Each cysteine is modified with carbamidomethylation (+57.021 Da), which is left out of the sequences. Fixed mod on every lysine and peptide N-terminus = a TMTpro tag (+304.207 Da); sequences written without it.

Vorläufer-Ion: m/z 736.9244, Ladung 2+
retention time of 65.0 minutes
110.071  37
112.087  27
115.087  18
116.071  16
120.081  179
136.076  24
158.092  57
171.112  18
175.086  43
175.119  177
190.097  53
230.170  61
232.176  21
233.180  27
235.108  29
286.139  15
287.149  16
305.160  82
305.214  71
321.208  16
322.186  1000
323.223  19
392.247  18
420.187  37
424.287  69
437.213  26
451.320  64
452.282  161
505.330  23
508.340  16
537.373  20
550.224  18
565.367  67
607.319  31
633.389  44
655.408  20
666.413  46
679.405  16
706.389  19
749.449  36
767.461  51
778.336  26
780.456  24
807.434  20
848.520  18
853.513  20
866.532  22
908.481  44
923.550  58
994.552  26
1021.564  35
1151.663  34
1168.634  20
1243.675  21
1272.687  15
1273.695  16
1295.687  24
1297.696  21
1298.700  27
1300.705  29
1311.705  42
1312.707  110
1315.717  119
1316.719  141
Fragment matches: 175.119 y1 +R; 322.186 y2 +F; 437.213 y3 +D; 607.319 y5 +GI; 706.389 y6 +V; 807.434 y7 +T; 908.481 y8 +T; 1021.564 y9 +I; 452.282 b1 +F; 565.367 b2 +I; 666.413 b3 +T; 767.461 b4 +T; 866.532 b5 +V; 923.550 b6 +G; 1151.663 b8 +ID; 158.092 y1-NH3; 305.160 y2-NH3; 420.187 y3-NH3; 749.449 b4-H2O; 848.520 b5-H2O; 424.287 a1; 537.373 a2; 171.112 internal GI; 286.139 internal GID; 112.087 imm. R-NH3; 120.081 imm. F; 305.214 cleaved tag
ID: FITTVGIDFR
Chance of being right: 99%
Other contenders: none found
Formula: C63[13C]7H110N14[15N]2O18 | Monoisotopic mass: 1471.8360 Da | Share of listed intensity explained: 65% | Cleavages seen: 9 of 9 | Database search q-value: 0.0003

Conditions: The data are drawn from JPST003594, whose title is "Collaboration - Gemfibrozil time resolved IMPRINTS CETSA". The sample analysed here came from Homo sapiens. Sample conditions: strain: PC3; fraction: 18. Digestion enzyme: trypsin. The instrument was Q Exactive, and the fragmentation method was HCD.